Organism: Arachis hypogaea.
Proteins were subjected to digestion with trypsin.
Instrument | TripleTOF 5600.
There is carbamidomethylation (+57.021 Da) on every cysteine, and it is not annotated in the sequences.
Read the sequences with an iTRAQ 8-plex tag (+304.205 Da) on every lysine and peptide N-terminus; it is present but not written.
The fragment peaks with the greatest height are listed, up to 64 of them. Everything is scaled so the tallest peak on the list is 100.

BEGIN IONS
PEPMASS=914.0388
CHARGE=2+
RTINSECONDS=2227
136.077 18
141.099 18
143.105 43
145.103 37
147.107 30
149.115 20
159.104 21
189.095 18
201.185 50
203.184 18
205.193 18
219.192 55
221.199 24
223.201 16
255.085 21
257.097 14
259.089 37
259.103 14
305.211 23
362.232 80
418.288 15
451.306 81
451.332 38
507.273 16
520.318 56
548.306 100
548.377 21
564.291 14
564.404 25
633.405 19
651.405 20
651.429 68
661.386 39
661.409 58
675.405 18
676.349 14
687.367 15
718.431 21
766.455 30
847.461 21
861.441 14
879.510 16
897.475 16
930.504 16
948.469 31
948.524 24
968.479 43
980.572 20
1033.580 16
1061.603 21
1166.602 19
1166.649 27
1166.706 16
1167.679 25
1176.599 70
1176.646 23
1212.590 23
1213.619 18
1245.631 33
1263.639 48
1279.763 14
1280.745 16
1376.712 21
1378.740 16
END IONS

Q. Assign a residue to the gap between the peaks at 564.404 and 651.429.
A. The residue matching the gap of 87.025 is serine (S), residue mass 87.032.

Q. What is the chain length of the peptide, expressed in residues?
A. 11 amino acid residues.

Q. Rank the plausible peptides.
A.
1. GWIGETIDSIK	0.99

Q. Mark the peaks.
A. tag ion 305.211 | b(1) 362.232 | a(2) 520.318 | b(2) 548.306 | y(2) 564.404 | a(3) 633.405 | y(3) 651.429 | b(3) 661.409 | b(4) 718.431 | y(4) 766.455 | b(5) 847.461 | b(6)-H2O 930.504 | b(6) 948.524 | y(6) 980.572 | b(7) 1061.603 | y(8) 1166.649 | b(8) 1176.599 | b(9)-H2O 1245.631 | b(9) 1263.639 | y(9) 1279.763 | b(10) 1376.712

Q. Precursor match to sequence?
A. That is an error of +12.6 ppm, since the calculated m/z is 914.0272.

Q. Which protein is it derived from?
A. Signal peptidase complex catalytic subunit SEC11 (Ahy_A02g009950, A0A445EIL0), residues 343 to 353.